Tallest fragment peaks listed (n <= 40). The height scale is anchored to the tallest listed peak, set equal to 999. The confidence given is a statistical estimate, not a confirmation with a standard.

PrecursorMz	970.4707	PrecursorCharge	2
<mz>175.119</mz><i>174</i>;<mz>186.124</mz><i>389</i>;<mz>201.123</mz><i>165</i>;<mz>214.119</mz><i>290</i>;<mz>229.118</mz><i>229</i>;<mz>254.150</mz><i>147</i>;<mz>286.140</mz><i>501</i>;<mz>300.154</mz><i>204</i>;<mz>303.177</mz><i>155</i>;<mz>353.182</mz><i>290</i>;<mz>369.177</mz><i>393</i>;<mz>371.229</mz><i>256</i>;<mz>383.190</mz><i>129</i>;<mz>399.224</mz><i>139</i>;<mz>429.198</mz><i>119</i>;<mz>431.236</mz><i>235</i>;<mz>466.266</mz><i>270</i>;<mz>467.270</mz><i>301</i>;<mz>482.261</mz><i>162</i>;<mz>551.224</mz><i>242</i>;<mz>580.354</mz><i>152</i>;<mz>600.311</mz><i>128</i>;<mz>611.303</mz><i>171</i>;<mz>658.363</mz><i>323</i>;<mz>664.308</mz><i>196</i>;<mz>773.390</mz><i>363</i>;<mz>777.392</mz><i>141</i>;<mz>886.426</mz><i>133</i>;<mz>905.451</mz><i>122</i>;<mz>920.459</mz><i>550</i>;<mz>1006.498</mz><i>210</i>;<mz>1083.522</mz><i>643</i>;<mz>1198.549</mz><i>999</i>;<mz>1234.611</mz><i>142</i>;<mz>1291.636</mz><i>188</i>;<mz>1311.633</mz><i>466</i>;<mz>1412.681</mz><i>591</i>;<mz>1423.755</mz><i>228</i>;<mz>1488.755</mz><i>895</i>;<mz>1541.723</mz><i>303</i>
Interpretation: VEGLETLDYFDNLQQR - 99%
Modifications: none
Theoretical neutral mass: 1938.9323 Da
Share of listed intensity explained: 56%
Neutral mass: 1938.927 Da
Assigned peaks: {"y1": 175.119, "a2": 201.123, "b2": 229.118, "b3": 286.140, "internal EGL": 300.154, "y2": 303.177, "a4": 371.229, "b4": 399.224, "internal EGLE": 429.198, "y3": 431.236, "b6-18": 611.303, "y5": 658.363, "y6": 773.390, "y7": 920.459, "y8": 1083.522, "y9": 1198.549, "y10": 1311.633, "y11": 1412.681, "y12": 1541.723}

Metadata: Sample organism: Nicotiana benthamiana. The study isolates plant Cajal bodies from Nicotiana benthamiana leaves by fluorescence-activated nuclei and particle sorting of coilin-GFP-labelled particles and profiles them by label-free proteomics against nuclear input and negative-control samples. TurboID proximity labelling with Cajal body proteins as baits, against free TurboID, complements the isolated proteome. The deposited runs are search-engine peak list partitions, each pooling spectra from all samples of one experiment. The sample: material: leaf; extract: streptavidin-enriched biotinylated proteins; treatment: biotin labelling; method: Q Exactive HF, top7; pooled peak list. The protein sample was treated with trypsin for digestion. Multiply charged fragments may be listed at their singly charged m/z, since the data were charge-deconvoluted.